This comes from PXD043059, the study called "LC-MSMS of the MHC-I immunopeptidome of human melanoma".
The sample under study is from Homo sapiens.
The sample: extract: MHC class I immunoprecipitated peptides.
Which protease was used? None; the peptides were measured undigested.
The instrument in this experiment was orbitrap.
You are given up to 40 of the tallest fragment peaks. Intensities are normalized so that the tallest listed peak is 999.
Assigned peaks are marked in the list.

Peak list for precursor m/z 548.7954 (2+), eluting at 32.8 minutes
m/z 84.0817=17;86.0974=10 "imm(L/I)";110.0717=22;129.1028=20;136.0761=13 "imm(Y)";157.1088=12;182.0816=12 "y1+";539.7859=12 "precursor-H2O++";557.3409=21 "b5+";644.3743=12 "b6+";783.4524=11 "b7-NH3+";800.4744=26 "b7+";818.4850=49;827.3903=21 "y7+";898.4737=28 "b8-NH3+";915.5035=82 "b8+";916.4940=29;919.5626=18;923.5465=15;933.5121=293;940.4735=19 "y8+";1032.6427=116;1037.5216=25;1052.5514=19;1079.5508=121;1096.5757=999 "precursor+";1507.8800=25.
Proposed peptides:
  RLTSVSRDY 0.90
Formula: C46H77N15O16 | Mass error: +8.2 ppm | Matched intensity: 62% | Bonds covered: 6 of 8 | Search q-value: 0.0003 | Protein match: Cullin-7 (CUL7, Q14999) | Position in protein: 734-742 | Observed mass: 1095.576 Da | Stretches of unproven order: T3-V5